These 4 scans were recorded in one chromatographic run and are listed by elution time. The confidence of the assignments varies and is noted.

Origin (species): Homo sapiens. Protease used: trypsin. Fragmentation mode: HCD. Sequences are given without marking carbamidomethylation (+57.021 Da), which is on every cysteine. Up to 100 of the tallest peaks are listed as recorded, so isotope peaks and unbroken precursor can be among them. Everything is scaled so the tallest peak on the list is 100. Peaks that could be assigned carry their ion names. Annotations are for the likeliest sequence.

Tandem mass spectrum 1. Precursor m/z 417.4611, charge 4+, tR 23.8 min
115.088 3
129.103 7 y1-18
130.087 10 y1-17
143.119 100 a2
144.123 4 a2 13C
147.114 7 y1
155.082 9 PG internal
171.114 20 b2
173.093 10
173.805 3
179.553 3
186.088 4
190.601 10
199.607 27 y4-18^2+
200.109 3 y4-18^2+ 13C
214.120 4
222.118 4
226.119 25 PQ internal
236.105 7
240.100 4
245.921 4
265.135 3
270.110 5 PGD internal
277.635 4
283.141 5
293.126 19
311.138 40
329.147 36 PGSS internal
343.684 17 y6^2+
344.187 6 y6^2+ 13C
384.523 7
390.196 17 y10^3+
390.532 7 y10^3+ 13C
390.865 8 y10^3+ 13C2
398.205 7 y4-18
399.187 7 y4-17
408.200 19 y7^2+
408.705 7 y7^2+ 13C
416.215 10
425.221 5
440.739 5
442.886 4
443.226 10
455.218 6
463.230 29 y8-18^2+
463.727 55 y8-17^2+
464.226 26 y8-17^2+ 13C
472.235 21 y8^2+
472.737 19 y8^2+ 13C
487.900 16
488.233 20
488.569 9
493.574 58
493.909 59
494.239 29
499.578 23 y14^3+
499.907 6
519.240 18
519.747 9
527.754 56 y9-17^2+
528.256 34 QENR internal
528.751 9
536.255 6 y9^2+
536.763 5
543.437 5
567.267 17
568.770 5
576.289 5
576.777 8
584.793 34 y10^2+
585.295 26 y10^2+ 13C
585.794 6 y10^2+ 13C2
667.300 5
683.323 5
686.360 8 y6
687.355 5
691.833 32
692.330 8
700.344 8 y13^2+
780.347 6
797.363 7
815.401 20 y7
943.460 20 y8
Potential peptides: {"GLPGSSPQQENRPGDK": "very high, 99%"}
Calculated mass: 1665.8071 Da; Matched intensity: 59%

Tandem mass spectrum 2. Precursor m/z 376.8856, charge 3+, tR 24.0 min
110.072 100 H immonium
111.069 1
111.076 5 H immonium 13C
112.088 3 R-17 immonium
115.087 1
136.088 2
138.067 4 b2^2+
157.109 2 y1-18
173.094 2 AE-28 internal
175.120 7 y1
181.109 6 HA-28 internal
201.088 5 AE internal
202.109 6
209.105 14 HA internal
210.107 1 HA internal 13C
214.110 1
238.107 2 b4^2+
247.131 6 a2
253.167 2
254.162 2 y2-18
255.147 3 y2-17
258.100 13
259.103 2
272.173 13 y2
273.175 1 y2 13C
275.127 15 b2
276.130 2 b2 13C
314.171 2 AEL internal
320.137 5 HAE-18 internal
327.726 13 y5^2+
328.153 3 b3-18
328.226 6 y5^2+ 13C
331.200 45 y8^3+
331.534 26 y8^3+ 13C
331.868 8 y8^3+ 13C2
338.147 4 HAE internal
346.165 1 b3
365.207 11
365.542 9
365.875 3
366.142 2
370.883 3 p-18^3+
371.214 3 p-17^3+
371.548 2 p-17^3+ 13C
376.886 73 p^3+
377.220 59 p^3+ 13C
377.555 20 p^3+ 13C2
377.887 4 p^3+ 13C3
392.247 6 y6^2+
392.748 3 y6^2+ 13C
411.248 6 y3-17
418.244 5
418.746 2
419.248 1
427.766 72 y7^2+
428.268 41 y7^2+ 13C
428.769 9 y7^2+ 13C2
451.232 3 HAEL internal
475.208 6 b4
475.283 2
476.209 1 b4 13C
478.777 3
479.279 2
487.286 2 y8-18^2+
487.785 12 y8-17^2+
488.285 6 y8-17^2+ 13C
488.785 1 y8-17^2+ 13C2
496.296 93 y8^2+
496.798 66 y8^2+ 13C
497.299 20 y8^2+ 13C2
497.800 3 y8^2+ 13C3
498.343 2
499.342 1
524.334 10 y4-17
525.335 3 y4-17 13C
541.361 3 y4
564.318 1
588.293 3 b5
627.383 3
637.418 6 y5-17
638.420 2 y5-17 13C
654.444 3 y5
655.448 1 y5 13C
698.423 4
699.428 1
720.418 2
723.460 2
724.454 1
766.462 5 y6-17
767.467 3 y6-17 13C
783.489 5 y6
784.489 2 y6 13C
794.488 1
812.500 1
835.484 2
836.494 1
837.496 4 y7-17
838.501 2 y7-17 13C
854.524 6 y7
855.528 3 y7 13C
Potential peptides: {"HHAELLRPR": "very high, 99%"}
Calculated mass: 1127.6312 Da; Matched intensity: 91%

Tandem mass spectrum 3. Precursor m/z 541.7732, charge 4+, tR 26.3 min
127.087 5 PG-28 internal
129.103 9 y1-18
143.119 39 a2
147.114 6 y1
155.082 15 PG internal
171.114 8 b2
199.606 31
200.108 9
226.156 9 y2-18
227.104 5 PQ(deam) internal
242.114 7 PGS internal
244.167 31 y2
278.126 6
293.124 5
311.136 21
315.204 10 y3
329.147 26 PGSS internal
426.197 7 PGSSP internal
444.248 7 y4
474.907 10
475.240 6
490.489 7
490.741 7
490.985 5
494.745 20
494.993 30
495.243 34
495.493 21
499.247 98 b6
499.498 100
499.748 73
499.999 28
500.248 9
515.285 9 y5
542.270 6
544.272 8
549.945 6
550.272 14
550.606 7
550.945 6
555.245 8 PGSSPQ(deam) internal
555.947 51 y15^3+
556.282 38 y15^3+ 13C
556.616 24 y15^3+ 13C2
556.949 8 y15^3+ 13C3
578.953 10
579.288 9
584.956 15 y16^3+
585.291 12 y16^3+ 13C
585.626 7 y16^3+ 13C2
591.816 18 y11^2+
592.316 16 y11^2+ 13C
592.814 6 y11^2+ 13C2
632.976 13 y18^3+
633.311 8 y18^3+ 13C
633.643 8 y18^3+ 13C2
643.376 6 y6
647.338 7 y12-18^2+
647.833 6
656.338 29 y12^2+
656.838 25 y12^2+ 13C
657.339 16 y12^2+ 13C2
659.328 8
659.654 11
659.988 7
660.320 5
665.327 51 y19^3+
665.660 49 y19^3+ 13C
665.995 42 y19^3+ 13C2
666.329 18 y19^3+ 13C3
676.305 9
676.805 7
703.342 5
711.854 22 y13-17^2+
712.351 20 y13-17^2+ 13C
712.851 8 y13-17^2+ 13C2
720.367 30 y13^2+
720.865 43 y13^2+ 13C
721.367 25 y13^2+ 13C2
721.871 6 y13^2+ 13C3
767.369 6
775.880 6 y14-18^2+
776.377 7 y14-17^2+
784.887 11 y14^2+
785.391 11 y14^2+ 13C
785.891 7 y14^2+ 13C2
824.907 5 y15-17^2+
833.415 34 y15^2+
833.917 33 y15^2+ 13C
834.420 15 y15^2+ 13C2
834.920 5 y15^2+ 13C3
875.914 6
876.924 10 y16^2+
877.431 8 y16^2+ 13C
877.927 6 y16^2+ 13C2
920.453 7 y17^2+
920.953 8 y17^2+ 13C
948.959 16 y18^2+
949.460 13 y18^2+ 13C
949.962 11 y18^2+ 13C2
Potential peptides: {"GLPGSSPQ(deam)QENRPGDKAEAPK": "moderate, 65%", "GLPGSSPQQ(deam)ENRPGDKAEAPK": "very low, 35%"}
Positional isomers that this scan does not fully resolve.

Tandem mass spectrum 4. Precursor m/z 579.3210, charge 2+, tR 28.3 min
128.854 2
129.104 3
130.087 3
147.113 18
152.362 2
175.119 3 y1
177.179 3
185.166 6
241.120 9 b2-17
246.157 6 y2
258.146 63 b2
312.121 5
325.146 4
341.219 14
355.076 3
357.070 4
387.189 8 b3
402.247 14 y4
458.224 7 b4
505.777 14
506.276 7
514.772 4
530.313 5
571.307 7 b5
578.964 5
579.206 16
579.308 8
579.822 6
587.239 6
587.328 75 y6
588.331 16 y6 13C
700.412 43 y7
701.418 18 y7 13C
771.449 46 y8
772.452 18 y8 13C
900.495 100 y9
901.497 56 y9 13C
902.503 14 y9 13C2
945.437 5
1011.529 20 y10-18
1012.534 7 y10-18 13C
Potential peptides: {"KQ(deam)EALGQGVAR": "very high, 99%"}
Calculated mass: 1156.6200 Da; Matched intensity: 79%